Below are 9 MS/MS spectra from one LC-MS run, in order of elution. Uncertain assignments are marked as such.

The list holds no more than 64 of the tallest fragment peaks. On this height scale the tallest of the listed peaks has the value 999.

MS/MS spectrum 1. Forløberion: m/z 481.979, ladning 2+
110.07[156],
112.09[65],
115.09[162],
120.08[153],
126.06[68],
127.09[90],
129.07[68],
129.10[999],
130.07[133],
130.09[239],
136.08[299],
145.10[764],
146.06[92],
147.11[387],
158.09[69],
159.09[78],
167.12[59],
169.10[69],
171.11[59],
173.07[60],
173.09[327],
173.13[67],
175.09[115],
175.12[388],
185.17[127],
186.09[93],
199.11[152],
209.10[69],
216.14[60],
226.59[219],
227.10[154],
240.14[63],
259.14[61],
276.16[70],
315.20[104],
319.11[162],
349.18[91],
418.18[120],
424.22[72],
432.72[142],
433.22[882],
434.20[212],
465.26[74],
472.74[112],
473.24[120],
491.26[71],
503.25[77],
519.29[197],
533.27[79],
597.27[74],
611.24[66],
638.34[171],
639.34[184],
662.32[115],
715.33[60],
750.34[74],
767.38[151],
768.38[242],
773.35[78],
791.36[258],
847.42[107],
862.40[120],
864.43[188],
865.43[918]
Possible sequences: unassigned

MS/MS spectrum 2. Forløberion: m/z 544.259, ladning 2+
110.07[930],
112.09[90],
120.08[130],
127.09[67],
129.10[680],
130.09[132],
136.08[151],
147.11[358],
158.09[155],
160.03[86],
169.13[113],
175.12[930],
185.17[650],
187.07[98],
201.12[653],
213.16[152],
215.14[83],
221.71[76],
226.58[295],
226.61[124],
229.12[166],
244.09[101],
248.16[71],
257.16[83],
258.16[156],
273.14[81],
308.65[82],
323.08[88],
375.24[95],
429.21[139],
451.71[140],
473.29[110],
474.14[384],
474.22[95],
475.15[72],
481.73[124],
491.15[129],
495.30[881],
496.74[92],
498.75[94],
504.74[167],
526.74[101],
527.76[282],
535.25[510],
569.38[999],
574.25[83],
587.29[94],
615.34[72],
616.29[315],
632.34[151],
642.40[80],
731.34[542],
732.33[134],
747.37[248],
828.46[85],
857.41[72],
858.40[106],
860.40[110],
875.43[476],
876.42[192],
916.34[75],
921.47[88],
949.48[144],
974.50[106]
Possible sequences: no peptide assigned

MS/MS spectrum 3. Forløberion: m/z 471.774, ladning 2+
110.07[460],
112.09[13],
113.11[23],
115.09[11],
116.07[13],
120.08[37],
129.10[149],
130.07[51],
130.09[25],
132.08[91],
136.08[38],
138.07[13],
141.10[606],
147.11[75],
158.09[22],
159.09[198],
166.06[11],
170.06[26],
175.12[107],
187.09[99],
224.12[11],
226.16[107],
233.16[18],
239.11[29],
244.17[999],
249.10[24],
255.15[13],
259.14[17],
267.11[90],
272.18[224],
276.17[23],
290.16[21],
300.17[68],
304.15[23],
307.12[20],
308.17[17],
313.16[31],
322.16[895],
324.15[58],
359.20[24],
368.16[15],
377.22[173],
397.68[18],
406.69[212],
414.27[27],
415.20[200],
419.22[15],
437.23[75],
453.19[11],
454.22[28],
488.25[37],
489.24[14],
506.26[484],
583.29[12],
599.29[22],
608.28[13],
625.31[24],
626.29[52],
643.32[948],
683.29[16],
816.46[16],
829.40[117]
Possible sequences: not identified

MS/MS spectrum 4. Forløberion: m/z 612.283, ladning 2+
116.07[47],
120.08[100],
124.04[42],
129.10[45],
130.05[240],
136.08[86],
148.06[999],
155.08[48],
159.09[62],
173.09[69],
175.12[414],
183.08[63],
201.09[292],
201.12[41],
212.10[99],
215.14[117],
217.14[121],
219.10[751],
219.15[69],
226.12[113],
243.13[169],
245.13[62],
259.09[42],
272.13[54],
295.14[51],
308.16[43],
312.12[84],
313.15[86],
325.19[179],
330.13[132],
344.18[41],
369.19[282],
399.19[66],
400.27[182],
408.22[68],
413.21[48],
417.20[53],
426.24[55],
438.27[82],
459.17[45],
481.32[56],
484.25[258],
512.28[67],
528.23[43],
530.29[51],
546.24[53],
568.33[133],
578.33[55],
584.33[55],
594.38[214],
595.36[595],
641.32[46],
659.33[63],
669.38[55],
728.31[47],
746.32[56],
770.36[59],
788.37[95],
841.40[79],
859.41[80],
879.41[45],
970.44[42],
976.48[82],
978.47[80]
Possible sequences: unknown

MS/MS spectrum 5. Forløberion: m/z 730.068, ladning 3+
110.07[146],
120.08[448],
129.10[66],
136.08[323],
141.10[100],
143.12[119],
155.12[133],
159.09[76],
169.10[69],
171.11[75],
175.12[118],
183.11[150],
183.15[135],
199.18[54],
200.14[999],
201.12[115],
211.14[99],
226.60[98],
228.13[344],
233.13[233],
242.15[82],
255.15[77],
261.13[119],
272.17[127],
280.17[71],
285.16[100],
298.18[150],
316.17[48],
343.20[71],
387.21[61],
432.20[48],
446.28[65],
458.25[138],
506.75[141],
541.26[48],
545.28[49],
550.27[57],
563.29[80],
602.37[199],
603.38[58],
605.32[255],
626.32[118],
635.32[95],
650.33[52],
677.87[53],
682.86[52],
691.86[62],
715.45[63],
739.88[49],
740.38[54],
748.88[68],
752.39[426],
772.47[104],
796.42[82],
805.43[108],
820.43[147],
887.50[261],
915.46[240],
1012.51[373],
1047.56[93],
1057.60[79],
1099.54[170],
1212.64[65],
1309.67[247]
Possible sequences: unknown

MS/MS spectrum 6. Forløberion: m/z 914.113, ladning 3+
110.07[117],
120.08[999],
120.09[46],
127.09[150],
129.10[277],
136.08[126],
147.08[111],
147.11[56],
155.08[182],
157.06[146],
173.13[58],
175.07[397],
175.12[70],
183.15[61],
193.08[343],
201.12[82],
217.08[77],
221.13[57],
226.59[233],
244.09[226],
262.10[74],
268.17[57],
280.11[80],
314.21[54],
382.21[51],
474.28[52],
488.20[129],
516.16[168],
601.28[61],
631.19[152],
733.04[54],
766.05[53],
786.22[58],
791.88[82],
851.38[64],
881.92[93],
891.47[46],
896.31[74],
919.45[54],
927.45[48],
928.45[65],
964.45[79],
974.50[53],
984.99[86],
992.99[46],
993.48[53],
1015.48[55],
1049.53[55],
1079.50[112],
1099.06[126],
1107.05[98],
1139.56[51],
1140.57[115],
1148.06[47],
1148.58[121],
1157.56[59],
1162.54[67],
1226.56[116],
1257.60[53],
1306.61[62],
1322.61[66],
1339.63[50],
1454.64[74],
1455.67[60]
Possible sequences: no confident match

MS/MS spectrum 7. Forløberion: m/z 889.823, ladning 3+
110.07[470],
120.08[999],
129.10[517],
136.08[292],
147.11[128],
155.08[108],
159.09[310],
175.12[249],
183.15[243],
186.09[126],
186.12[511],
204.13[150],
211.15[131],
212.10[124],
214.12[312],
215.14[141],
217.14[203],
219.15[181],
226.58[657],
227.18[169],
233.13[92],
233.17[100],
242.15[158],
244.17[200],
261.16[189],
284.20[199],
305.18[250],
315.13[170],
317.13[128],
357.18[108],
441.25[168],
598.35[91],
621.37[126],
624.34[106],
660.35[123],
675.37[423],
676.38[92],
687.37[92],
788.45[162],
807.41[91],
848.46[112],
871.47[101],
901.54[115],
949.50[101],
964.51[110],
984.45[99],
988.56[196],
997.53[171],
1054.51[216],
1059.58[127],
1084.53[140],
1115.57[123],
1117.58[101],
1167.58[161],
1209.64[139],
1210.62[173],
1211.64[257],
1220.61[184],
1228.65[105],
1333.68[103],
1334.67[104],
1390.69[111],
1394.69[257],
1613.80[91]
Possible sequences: not identified

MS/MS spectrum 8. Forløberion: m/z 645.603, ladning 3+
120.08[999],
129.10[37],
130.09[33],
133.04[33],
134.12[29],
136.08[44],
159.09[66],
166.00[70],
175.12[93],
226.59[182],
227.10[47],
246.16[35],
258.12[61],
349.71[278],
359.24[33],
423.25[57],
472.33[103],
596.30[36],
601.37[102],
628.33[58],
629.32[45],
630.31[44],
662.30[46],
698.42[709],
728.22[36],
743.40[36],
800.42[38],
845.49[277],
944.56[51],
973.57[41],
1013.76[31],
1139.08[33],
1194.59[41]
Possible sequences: no confident match

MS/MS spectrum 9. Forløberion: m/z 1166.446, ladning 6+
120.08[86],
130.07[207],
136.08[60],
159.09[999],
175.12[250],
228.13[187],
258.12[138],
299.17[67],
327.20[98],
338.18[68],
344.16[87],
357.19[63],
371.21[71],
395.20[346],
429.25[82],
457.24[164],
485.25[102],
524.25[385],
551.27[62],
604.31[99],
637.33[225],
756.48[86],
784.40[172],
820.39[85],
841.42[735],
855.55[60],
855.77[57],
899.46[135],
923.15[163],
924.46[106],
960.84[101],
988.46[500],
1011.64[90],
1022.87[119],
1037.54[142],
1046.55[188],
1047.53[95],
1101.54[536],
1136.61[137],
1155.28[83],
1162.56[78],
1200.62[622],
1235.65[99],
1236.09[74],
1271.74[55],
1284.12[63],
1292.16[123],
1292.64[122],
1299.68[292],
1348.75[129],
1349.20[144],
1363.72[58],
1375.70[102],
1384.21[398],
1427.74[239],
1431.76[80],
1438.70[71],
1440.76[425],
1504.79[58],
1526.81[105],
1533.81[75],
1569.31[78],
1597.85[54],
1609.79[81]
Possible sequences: not identified

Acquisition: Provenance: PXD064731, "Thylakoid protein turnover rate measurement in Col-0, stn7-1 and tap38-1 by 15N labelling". The sample was obtained from Arabidopsis thaliana. Thylakoid proteins reduced (TCEP), alkylated (iodoacetamide), trypsin in-solution digest, C18 desalting; nano-LC (Ultimate 3000, PepMap C18) on Orbitrap Exploris 240 with a long acetonitrile gradient; 15N metabolic labelling for turnover. Sample details: strain: Col-0; genotype: wild type; treatment: 15N metabolic labelling. The protease here was trypsin. Note that the data were acquired on Orbitrap Exploris 240 with HCD fragmentation.